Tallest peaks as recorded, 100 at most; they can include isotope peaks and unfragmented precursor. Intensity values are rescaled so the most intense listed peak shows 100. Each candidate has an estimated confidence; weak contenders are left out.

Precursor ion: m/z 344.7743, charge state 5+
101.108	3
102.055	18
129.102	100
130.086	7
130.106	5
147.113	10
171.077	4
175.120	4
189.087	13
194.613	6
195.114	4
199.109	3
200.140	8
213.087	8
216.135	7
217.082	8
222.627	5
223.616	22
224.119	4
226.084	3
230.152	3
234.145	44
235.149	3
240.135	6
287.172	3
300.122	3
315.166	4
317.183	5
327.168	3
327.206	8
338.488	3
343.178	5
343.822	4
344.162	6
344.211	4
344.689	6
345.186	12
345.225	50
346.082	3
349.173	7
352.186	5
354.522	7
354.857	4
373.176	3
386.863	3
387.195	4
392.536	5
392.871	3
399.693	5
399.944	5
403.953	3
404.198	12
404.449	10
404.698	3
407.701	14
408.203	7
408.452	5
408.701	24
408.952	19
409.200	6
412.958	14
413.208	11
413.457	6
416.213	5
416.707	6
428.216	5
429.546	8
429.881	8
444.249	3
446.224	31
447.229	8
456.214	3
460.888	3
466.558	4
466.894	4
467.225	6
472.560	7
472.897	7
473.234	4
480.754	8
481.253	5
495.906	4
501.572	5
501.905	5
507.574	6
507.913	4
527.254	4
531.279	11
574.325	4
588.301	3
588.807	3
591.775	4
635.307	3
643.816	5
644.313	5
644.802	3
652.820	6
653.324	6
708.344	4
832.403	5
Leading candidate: AKSEENTKEEKPDSK
Reliability: almost certain
Modifications: none | Molecular formula: C70H118N20O30 | Calculated mass: 1718.8323 Da | Bonds covered: 13 of 14 | Neutral mass: 1718.835 Da
Peak assignments: 129.10 = y1-H2O | 234.15 = y2 | 446.22 = y4 | 223.62 = y4 2+ | 102.06 = imm. E | 407.70 = y7-H2O 2+ | 531.28 = y9 2+ | 147.11 = y1 | 480.75 = y8 2+ | 447.23 = y4 13C | 200.14 = b2 | 349.17 = y3 | 354.52 = y9 3+ | 130.09 = y1-NH3 | 216.14 = y2-H2O | 408.20 = y7-H2O 2+ 13C | 416.71 = y7 2+ | 507.57 = y13 3+ | 652.82 = y11 2+ | 653.32 = y11 2+ 13C | 832.40 = y7 | 481.25 = y8 2+ 13C | 428.22 = y4-H2O | 352.19 = y6 2+ | 130.11 = y1-H2O 13C | 392.54 = y10 3+ | 643.82 = y11-H2O 2+ | 644.31 = y11-H2O 2+ 13C | 416.21 = b4 | 507.91 = y13 3+ 13C | 527.25 = b5-H2O | 574.33 = y5 | 354.86 = y9 3+ 13C | 708.34 = y12-H2O 2+ | 473.23 = int(ENTK) | 224.12 = y4 2+ 13C | 588.81 = y10 2+ 13C | 235.15 = y2 13C | 287.17 = b3 | 101.11 = imm. K | 392.87 = y10 3+ 13C | 300.12 = int(PDS) | 588.30 = y10 2+

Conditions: This sample is of Homo sapiens origin. The peptides come from proteins digested with trypsin. Fragmentation method: HCD.